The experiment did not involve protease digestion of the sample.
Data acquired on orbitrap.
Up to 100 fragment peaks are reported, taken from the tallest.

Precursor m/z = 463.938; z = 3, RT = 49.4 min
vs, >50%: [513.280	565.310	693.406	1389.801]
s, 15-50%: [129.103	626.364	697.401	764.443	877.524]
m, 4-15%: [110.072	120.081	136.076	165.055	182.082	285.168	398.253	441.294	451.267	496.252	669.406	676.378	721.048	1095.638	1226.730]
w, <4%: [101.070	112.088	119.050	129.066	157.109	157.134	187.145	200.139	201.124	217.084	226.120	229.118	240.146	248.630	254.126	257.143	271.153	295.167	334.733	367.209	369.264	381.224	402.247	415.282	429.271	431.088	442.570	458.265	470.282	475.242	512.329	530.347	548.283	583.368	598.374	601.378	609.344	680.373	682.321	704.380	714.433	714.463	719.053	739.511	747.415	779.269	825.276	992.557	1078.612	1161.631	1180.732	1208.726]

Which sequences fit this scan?
RQLDLAKNRLY 0.99

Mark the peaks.
101.070 → Imm-Q
112.088 → Imm-R-NH3
136.076 → Imm-Y
182.082 → y_1
200.139 → int AK
201.124 → int LD-CO
229.118 → int LD
248.630 → b_4-NH3++
257.143 → b_4++
271.153 → int NR
285.168 → b_2
295.167 → y_2
381.224 → b_3-NH3
398.253 → b_3
451.267 → y_3
458.265 → parent-NH3+++
470.282 → int AKNR
496.252 → b_4-NH3
512.329 → int KNRL
513.280 → b_4
548.283 → y_4-NH3
565.310 → y_4
626.364 → b_5
669.406 → a_6
676.378 → y_5-NH3
680.373 → b_6-NH3
693.406 → y_5
697.401 → b_6
747.415 → y_6-NH3
764.443 → y_6
877.524 → y_7
992.557 → y_8
1078.612 → b_9-NH3
1095.638 → b_9
1180.732 → a_10
1208.726 → b_10
1389.801 → parent